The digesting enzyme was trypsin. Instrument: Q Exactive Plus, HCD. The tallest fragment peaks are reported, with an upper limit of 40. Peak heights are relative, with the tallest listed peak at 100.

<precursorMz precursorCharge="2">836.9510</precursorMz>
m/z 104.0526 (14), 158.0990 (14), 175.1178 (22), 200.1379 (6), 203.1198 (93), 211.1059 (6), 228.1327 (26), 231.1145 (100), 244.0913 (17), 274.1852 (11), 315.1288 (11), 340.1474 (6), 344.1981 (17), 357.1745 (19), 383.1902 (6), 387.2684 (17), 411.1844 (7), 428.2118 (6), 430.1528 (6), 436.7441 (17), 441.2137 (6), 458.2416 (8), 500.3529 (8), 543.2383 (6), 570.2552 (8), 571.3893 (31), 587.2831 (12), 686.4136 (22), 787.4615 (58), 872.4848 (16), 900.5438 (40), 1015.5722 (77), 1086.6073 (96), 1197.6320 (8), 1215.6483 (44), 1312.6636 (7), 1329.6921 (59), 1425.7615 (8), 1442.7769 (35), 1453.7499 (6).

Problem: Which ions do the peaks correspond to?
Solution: 175.1178: y1 +R, 274.1852: y2 +V, 387.2684: y3 +L, 500.3529: y4 +L, 571.3893: y5 +A, 686.4136: y6 +D, 787.4615: y7 +T, 900.5438: y8 +L, 1015.5722: y9 +D, 1086.6073: y10 +A, 1215.6483: y11 +E, 1329.6921: y12 +N, 1442.7769: y13 +L, 231.1145: b2 +MV, 344.1981: b3 +L, 458.2416: b4 +N, 587.2831: b5 +E, 1197.6320: y11-18, 1312.6636: y12-17, 1425.7615: y13-17, 441.2137: b4-17, 570.2552: b5-17, 203.1198: a2, 200.1379: int LN-28, 228.1327: int LN, 244.0913: int NE, 315.1288: int NEA, 357.1745: int LNE, 428.2118: int LNEA, 430.1528: int NEAD, 104.0526: imm M

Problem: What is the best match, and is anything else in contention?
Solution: MVLNEADLTDALLVR (0.99)